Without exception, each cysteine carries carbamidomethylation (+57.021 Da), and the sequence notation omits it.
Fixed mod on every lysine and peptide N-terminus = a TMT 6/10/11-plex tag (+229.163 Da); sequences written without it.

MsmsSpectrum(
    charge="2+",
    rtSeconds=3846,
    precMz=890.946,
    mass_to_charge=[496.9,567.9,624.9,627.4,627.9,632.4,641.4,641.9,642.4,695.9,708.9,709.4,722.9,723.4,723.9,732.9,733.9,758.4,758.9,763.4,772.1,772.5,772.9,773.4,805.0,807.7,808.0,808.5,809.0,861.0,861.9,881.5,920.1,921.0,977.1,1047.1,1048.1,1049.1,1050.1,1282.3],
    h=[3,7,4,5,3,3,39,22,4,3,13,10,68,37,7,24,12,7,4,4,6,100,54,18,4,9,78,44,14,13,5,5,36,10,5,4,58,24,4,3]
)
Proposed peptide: TQAGFADGAPHYVAF, 0.99
Intensity explained: 62%; Bond coverage: 9 of 14; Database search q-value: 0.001; Precursor neutral mass: 1779.877 Da; Peptide ends: one end was not made by the enzyme
Fragment matches: b13^2 at 772.5, b14^2 at 808.0, b12^2 at 722.9, b9 at 1048.1, b11^2 at 641.4, b7 at 920.1, y6 at 732.9, b9 isotope at 1049.1, y8 at 861.0, b7 isotope at 921.0, p-18^2 at 881.5, b8 at 977.1, y8 isotope at 861.9, y10 at 1047.1, b6 at 805.0, b11 at 1282.3

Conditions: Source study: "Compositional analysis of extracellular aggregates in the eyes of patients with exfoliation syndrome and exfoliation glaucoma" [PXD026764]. The sample under study is from Homo sapiens. The sample: material: lens capsule; fraction: 23% acetonitrile elution step. Digestion of the proteins employed trypsin. Instrument = Orbitrap Fusion; fragmentation = CID. Low-resolution MS/MS; allow 0.5 m/z on fragment masses.